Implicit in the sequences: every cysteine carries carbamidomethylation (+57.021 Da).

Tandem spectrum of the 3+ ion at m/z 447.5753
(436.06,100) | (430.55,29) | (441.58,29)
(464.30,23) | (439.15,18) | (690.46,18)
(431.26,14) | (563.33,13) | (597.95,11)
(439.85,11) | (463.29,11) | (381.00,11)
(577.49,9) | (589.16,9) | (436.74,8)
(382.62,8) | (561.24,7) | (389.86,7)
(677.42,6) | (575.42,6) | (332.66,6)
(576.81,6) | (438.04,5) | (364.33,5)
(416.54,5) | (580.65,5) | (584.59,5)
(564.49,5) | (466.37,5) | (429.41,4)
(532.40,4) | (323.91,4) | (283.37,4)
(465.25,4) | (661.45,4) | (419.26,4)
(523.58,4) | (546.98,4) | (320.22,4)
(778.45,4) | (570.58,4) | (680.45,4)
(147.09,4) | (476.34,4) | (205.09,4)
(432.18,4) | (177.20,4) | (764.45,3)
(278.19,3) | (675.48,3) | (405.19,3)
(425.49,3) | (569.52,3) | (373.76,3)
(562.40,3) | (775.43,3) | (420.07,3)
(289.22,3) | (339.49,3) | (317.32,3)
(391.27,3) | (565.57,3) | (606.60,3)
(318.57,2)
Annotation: 147.09 [y1+] | 278.19 [y2+] | 289.22 [b5++] | 364.33 [b3+] | 381.00 [b7-H2O++] | 382.62 [y6++] | 441.58 [p-H2O+++] | 463.29 [b4+] | 464.30 [y3+] | 465.25 [y3+ iso1] | 563.33 [y4+] | 564.49 [y4+ iso1] | 577.49 [b5+] | 597.95 [b10++] | 677.42 [y5+] | 764.45 [y6+] | 778.45 [b7+]
Suggested sequence: HLIVNSNVWMK
Confidence: very strong, 99%
Other contenders: none in contention
Monoisotopic mass: 1339.7071 Da
Share of listed intensity explained: 30%
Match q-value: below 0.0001

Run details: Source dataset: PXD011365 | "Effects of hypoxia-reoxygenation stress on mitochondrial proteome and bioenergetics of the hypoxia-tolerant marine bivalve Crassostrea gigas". Species of origin: Magallana gigas. The sample: material: gill mitochondria; extract: phosphoprotein-enriched mitochondrial proteins. Protease for the digest: trypsin. Fragments were measured at unit resolution, so match them within 0.5 m/z.